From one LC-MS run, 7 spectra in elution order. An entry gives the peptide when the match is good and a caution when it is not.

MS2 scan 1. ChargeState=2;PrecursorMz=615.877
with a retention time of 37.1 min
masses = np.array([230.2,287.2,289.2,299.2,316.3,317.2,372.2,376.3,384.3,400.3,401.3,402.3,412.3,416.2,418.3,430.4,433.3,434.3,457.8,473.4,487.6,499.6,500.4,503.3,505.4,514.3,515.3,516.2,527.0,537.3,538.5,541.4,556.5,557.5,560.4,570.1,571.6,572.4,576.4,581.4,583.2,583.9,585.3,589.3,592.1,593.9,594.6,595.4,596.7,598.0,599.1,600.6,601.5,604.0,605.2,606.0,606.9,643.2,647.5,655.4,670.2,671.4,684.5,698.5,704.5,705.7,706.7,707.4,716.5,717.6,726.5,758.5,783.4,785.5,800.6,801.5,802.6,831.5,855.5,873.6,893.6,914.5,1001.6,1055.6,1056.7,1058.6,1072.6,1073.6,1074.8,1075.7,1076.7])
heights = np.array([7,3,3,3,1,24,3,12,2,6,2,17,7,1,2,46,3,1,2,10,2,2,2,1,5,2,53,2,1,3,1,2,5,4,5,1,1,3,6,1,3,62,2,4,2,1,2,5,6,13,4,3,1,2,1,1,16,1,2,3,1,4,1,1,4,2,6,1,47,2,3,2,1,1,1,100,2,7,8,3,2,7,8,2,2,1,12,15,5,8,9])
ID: [+229.1629]-SIPGAAEK[+229.1629]
Est. probability: 99%
Bonds covered: 7 of 7
Order taken from the database: none
Assigned peaks:
y6 801.5
b2 430.4
b1 317.2
a2 402.3
precursor-H2O²⁺ 606.9
y1 376.3
b7 855.5
b2-H2O 412.3
y7 914.5
y3 576.4
y2 505.4
y5 704.5
a1 289.2
b5 655.4
b6 726.5
y6 isotope 802.6
y4 647.5
y7²⁺ 457.8

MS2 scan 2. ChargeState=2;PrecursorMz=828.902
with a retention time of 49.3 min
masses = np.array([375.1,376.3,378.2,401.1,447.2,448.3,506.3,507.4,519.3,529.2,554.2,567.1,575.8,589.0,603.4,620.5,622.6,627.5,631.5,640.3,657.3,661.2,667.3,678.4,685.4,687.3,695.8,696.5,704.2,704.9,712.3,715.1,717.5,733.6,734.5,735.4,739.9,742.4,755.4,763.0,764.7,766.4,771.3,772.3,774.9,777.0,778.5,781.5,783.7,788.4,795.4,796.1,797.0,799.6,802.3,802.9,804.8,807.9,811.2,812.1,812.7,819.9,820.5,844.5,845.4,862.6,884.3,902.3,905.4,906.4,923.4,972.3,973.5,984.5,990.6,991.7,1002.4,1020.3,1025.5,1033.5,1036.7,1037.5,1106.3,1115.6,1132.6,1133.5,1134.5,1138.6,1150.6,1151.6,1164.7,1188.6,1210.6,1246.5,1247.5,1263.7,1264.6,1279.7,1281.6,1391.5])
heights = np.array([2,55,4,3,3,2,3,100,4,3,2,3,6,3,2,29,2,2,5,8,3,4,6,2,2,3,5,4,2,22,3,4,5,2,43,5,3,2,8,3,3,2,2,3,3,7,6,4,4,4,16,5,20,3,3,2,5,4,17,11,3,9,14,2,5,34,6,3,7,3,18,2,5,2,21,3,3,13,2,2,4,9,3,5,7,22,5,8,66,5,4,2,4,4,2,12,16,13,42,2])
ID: TFEEC[+57.0215]QQNLMK[+229.1629]
Est. probability: 99%
Bonds covered: 8 of 10
Order taken from the database: T1-F2, E4-C5
Assigned peaks:
y2 507.4
y7 or b9 1150.6
y1 376.3
y4 734.5
b10 1281.6
y5 862.6
y3 620.5
b9-NH3 1133.5
y9²⁺ 704.9
y6 990.6
b7 923.4
b10-NH3 1264.6
b6 795.4
y8 1279.7
b10-H2O 1263.7
precursor-H2O²⁺ 819.9
b8 1037.5
y8²⁺ 640.3
b7-H2O 905.4
b5 667.3
y4-NH3 717.5
y4 isotope 735.4
b9-NH3 isotope 1134.5
b3 378.2
y6 isotope 991.7
y3-NH3 603.4

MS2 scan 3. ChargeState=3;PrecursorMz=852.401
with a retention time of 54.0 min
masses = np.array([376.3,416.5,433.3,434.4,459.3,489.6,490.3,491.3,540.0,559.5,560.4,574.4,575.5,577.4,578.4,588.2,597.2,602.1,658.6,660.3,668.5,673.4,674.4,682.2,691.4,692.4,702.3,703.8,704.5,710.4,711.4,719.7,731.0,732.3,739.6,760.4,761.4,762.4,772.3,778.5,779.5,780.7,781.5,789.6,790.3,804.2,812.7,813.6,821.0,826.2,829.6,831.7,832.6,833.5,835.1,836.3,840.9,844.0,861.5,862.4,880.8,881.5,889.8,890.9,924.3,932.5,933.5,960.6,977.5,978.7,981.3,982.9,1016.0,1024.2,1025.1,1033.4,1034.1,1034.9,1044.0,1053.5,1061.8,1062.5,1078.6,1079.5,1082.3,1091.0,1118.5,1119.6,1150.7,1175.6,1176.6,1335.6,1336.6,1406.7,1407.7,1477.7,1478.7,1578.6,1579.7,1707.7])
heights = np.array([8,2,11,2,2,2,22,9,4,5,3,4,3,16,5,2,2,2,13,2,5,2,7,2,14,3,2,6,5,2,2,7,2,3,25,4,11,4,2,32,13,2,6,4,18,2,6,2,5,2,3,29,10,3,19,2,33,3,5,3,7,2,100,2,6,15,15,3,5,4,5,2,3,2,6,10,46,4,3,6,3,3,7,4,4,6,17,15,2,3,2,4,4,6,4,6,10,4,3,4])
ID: [+229.1629]-NDN[+0.9840]GTEAWGC[+57.0215]AATQASNSGGK[+229.1629]
Est. probability: 90%
Also possible: [+229.1629]-N[+0.9840]DNGTEAWGC[+57.0215]AATQASNSGGK[+229.1629] (confidence 5%)
Bonds covered: 17 of 20
Order taken from the database: N1-D2, G4-T5, Q14-A15
Assigned peaks (top candidate):
b15²⁺ 889.8
y6 778.5
b12²⁺ 739.6
y3 490.3
b13²⁺ 790.3
b8 1118.5
y4 577.4
b7 932.5
y5 691.4
y6 isotope 779.5
y6-NH3 761.4
y2 433.3
b18²⁺ 1033.4
y3 isotope 491.3
y1 376.3
y9 1078.6
y5-NH3 674.4
b11 1406.7
b12 1477.7
y14²⁺ 812.7
b11²⁺ 703.8
b6 861.5
y4 isotope 578.4
y8 977.5
y9 isotope 1079.5
b10 1335.6
b10 isotope 1336.6
y6-NH3 isotope 762.4
b3 574.4
b11 isotope 1407.7
y8 isotope 978.7
y6-H2O 760.4
b13 1578.6
y5 isotope 692.4
b9 1175.6
b13 isotope 1579.7
b6 isotope 862.4
b5 732.3
b9 isotope 1176.6
y5-H2O 673.4
y2 isotope 434.4
b2 459.3

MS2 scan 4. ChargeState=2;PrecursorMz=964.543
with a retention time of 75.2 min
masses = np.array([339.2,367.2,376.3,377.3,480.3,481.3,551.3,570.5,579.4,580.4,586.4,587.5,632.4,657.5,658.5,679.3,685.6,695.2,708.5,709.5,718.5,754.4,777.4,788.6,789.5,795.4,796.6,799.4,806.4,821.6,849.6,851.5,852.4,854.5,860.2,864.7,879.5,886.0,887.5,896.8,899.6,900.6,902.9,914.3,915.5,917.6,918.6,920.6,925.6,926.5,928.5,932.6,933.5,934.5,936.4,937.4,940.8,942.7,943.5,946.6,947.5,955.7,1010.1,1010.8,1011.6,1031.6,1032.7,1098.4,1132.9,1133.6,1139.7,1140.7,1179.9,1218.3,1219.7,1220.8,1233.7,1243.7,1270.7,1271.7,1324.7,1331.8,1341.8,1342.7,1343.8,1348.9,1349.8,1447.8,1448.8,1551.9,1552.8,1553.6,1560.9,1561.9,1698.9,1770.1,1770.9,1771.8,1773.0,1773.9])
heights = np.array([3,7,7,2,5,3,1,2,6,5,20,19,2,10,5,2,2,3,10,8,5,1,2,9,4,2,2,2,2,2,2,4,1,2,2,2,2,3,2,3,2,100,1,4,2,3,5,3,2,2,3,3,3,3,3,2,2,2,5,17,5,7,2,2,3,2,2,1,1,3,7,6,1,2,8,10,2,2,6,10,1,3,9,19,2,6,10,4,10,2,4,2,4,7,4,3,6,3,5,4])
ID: [+229.1629]-HLVESTNEMAPLK[+229.1629] isolated at M+1
Est. probability: 98%
Bonds covered: 10 of 12
Order taken from the database: S5-T6, P11-L12
Assigned peaks:
y6-NH3 900.6
y3 586.4
y4 657.5
b4 708.5
b10 1341.8
y5 788.6
y9 1219.7
y1 376.3
b8 1139.7
b1 367.2
y10 1348.9
b3 579.4
b9 1270.7
b2 480.3
y4 isotope 658.5
y5 isotope 789.5
y11 1447.8
y12 1560.9
y6 917.6
y10-NH3 1331.8
a1 339.2
y7 1031.6
b5-H2O 777.4
y6-H2O 899.6
b12 1551.9
y1 isotope 377.3

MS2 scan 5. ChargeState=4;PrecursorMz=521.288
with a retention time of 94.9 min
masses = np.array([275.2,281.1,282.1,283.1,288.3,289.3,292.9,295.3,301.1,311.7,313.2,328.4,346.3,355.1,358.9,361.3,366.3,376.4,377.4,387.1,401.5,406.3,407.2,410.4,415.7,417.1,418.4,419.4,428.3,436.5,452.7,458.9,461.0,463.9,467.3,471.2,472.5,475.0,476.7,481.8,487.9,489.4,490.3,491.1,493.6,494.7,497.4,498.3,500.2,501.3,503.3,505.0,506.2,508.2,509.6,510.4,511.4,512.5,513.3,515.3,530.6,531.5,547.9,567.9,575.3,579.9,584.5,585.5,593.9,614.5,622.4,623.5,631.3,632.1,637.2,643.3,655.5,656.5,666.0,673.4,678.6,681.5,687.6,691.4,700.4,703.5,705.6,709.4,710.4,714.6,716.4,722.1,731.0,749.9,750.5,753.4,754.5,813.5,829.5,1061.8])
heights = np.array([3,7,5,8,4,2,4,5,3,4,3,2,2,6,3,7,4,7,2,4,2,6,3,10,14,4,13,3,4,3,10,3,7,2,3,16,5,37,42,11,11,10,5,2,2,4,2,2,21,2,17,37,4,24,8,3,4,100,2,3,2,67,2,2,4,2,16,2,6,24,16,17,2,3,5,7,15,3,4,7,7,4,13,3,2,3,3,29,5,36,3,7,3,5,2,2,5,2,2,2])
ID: [+229.1629]-AGLLHNILPSQSTDLHH
Est. probability: 99%
Bonds covered: 9 of 16
Order taken from the database: A1-L3, H5-N6, P9-S10, T13-D14, L15-H17
Assigned peaks:
b8²⁺ 531.5
b7²⁺ 475.0
y6 709.4
b10-H2O²⁺ 614.5
y4-H2O 503.3
b10²⁺ 623.5
b4 584.5
y5 622.4
b3 471.2
b11²⁺ 687.6
b6²⁺ 418.4
y3 406.3
y6 isotope 710.4
b4 isotope 585.5
b8 1061.8

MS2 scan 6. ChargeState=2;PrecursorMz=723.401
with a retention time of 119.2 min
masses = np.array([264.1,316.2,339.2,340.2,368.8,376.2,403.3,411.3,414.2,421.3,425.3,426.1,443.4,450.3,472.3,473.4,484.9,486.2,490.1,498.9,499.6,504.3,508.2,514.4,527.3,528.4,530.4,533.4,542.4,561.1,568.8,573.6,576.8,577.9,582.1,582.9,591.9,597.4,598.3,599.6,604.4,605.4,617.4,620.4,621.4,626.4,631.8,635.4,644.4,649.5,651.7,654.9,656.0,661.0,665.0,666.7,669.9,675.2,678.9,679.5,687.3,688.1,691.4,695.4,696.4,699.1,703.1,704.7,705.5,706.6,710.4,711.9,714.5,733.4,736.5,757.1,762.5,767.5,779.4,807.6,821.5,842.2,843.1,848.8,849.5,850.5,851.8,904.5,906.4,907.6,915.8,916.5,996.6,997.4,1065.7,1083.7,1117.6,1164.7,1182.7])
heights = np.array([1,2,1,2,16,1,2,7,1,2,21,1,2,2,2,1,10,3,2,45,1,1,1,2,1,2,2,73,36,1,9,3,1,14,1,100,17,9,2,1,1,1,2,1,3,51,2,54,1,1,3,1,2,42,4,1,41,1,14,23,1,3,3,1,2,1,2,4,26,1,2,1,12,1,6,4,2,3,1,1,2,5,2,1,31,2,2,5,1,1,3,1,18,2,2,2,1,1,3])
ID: [+229.1629]-VNVHGIFSVSSA
Est. probability: 99%
Bonds covered: 10 of 11
Order taken from the database: V1-N2
Assigned peaks:
b10²⁺ 635.4
b7²⁺ 498.9
b3 542.4
b6 849.5
b4 679.5
b2-H2O 425.3
b7 996.6
b9²⁺ 591.9
b11²⁺ 678.9
precursor-H2O²⁺ 714.5
y6 597.4
b5 736.5
y9 904.5
y8 767.5
b9 1182.7
a6 821.5
b8-H2O 1065.7
b2 443.4
y7 710.4
a3 514.4
b8 1083.7
b7 isotope 997.4
b6 isotope 850.5
y6 isotope 598.3
b2-H2O isotope 426.1

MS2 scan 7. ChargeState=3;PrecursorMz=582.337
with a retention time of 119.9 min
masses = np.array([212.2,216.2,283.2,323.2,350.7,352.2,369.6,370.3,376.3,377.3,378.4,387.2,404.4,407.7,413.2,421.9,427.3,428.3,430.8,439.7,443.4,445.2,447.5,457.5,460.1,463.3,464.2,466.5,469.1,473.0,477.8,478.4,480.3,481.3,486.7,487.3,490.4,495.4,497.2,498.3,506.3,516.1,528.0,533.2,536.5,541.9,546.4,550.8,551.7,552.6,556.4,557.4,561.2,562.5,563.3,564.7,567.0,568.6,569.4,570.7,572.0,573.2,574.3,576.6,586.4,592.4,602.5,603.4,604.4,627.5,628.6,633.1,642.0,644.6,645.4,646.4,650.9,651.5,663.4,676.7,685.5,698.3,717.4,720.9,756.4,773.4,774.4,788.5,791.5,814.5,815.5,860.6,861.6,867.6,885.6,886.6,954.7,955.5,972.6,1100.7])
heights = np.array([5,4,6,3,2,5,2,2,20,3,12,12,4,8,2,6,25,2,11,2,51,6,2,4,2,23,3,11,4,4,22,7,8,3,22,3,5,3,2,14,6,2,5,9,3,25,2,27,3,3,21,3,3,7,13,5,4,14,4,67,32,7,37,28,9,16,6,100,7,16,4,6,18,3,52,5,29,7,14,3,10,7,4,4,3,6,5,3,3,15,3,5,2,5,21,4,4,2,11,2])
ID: [+229.1629]-FLIPNASQAES[-18.0106]K[+229.1629]
Est. probability: 55%
Also possible: [+229.1629]-FLIPNASQAE[-18.0106]SK[+229.1629] (confidence 35%)
Assigned peaks (top candidate):
b3 603.4
y4 645.4
b6²⁺ 443.4
y3 574.3
y9²⁺ 572.0
b10²⁺ 650.9
precursor-H2O³⁺ 576.6
b8²⁺ 550.8
y2-H2O 427.3
b8-H2O²⁺ 541.9
b7-H2O²⁺ 477.8
b7²⁺ 486.7
y3-H2O 556.4
b6 885.6
y1 376.3
b10-H2O²⁺ 642.0
y4-H2O 627.5
b5 814.5
y5²⁺ 387.2
y6²⁺ 430.8
y7²⁺ 466.5
b7 972.6
b9²⁺ 586.4
b3 isotope 604.4
y2 445.2
y5 773.4
b2 490.4
y4 isotope 646.4
b6 isotope 886.6
b5 isotope 815.5
b8 1100.7

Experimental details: Source species: Homo sapiens. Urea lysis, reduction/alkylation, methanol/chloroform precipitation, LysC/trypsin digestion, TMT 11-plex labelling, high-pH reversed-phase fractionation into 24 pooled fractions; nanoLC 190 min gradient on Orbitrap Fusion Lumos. The sample: run type: fraction series; strain: Jurkat; material: cells; health: T-cell acute lymphoblastic leukemia cell line; time: 4 hours; tmt channels: vehicle (DMSO) x3, ALV1 1 µM, ALV2 1 µM; fraction: 22. Cleavage enzyme: trypsin. For these measurements the instrument was Orbitrap Fusion Lumos and fragmentation was done by CID. Fragment tolerance: 0.5 m/z.